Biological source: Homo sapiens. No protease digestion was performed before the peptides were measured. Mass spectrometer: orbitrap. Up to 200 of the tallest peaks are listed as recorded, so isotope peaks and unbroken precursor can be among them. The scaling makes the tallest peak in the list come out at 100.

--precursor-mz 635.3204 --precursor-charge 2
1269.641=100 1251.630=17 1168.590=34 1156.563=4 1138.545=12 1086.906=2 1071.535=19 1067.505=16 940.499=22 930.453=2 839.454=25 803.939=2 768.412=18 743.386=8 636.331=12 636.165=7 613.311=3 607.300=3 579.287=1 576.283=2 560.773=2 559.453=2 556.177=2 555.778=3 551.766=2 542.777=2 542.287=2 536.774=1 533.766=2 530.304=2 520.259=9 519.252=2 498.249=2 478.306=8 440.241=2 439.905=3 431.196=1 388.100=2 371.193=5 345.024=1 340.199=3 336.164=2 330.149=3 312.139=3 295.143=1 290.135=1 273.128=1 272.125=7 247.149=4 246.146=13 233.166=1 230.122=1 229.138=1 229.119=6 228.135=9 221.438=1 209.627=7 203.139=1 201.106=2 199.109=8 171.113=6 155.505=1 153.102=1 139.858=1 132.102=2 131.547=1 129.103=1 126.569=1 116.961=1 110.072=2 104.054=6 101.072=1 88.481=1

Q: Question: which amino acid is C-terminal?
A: Leucine or isoleucine, L/I.

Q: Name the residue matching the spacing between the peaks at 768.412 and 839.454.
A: The distance between the peaks is 71.042, which fits the residue mass of alanine (A), 71.037.

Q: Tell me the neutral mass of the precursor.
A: Neutral mass: 1268.626 Da; formula: (m/z − 1.00728) × 2.

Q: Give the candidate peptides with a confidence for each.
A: TPMTAGSRQHAL, high

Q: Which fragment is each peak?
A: 1269.641 is p; 1168.590 is y11; 839.454 is y8; 940.499 is y9; 1071.535 is y10; 768.412 is y7; 1067.505 is b10; 1138.545 is b11; 199.109 is b2; 171.113 is a2; 104.054 is imm(M); 330.149 is b3; 312.139 is b3-H2O; 340.199 is y3; 110.072 is imm(H); 930.453 is b9; 576.283 is y11-NH3^2; 560.773 is b11-H2O^2; 132.102 is y1; 431.196 is b4; 203.139 is y2; 101.072 is imm(Q)

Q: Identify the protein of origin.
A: Collagen alpha-1(XII) chain (COL12A1, Q99715), residues 369 to 380.

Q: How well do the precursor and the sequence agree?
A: The m/z should be 635.3221 in theory, so the error is -2.6 ppm.

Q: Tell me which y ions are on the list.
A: y1, y2, y3, y7, y8, y9, y10 and y11.

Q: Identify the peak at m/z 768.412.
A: It is y7 at m/z 768.412: the last 7 residues (GSRQHAL), charge 1+.